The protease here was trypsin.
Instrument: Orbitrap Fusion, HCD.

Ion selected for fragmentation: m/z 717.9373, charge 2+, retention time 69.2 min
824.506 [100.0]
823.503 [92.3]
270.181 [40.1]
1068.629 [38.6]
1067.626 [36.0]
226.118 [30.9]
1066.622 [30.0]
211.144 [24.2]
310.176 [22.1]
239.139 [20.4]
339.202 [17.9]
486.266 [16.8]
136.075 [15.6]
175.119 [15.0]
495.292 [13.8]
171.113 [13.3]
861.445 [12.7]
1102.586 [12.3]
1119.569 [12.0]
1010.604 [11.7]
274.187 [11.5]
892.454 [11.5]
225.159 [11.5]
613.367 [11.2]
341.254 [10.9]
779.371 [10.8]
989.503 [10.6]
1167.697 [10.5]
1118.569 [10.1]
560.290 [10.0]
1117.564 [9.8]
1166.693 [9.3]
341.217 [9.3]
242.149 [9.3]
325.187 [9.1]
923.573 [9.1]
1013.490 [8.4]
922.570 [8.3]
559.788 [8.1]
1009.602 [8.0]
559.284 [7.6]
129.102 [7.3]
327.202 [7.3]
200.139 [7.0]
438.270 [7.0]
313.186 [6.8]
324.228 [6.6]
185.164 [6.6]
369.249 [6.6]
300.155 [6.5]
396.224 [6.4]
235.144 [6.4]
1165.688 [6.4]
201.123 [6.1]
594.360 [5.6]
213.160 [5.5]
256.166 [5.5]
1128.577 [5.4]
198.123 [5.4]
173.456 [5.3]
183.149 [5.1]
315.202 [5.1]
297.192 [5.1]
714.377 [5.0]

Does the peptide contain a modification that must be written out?
No.

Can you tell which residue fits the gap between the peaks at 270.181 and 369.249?
The spacing of 99.068 matches valine (V), whose residue mass is 99.068.

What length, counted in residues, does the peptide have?
It has 14 residues.

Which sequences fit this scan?
LGVVGSVPIPEVIR (very strong)

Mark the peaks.
175.119 [y1], 613.367 [y5], 823.503 [y7], 922.570 [y8], 1009.602 [y9], 1066.622 [y10], 1165.688 [y11], 171.113 [b2], 270.181 [b3], 369.249 [b4], 495.292 [b6-H2O], 594.360 [b7-H2O], 341.254 [a4], 256.166 [internal-GVV], 313.186 [internal-GVVG], 923.573 [y8 iso1], 1067.626 [y10 iso1], 1068.629 [y10 iso2]